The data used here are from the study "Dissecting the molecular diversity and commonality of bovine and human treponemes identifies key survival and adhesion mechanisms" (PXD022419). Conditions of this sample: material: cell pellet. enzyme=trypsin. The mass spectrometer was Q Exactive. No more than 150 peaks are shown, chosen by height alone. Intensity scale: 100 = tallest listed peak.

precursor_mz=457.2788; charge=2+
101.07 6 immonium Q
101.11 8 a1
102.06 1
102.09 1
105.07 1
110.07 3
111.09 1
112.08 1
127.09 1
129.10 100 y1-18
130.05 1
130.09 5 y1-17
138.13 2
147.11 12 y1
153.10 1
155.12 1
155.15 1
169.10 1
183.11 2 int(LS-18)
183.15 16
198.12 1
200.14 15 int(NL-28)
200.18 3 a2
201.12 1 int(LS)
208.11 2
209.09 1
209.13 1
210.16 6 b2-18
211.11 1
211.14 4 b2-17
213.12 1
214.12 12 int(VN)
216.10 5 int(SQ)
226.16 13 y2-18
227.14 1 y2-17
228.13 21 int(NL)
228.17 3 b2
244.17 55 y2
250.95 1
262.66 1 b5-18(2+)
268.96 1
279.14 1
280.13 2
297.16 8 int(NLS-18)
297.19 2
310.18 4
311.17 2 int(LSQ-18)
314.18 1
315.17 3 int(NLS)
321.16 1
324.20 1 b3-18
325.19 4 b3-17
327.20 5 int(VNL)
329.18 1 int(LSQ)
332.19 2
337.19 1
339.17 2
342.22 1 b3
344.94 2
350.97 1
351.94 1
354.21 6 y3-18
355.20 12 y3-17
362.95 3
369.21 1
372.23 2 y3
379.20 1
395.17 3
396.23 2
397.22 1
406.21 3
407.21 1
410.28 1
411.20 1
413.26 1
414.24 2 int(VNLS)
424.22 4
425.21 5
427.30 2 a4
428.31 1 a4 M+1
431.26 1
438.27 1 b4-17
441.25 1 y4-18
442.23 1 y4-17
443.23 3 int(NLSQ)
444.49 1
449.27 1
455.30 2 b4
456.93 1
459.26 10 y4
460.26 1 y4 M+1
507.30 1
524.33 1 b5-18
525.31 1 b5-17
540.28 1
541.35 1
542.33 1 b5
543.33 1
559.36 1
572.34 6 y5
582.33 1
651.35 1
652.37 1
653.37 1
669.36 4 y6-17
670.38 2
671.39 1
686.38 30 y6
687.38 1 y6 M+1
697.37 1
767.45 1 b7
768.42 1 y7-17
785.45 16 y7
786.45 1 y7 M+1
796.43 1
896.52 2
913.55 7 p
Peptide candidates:
- KVNLSQPK: firm, 99%
PTMs: none
Calculated monoisotopic mass: 912.5393 Da
Mass error: +4.1 ppm
Intensity explained: 81%
Bonds covered: 7 of 7
Source protein: Pyruvate:ferredoxin (Flavodoxin) oxidoreductase (HMPREF9195_00206, A0AA87NRN2)
Protein positions: 804-811
Residues whose order the peaks leave open: none